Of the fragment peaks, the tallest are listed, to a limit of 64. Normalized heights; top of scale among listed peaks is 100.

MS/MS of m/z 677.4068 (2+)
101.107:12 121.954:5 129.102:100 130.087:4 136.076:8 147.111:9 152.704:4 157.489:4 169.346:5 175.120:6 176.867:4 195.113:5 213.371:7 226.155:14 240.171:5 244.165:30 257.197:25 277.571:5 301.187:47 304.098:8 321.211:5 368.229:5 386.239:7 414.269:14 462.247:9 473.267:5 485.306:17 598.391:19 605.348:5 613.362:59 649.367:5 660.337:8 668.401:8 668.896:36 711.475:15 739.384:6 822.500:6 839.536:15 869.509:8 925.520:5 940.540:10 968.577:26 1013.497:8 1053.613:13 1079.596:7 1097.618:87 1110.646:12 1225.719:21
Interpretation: KKEEQILALGPK
Confidence: 99%
PTMs: none
Formula: C61H108N16O18
Calculated mass: 1352.8028 Da
Mass error: -2.7 ppm
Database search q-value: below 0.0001
Neutral mass: 1352.799 Da
Residues whose order the peaks leave open: none
Fragment ions:
a1 101.107
y1-H2O 129.102
y1-NH3 130.087
y1 147.111
y2-H2O 226.155
b2-NH3 240.171
y2 244.165
b2 257.197
y3 301.187
b3-H2O 368.229
b3 386.239
y4 414.269
y5 485.306
y6 598.391
y11^2 613.362
precursor-H2O^2 668.401
precursor-NH3^2 668.896
y7 711.475
b6-NH3 739.384
y8-NH3 822.500
y8 839.536
b7 869.509
b8 940.540
y9 968.577
b9 1053.613
y10-H2O 1079.596
y10 1097.618
b10 1110.646
y11 1225.719

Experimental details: Taxonomy: Maribacter sp. MAR_2009_72. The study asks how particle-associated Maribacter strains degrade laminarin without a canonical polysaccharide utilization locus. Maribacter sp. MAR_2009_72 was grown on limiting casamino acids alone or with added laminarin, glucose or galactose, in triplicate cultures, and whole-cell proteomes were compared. Conditions of this sample: strain: MAR_2009_72 (DSM 29384); material: cells; medium: HaHa_100V with 0.3 g/L casamino acids; treatment: galactose; dose: 2 g/L; time: harvest at OD600 0.25. Enzymatic digestion was performed using trypsin. Fragmentation: HCD; instrument: Q Exactive HF.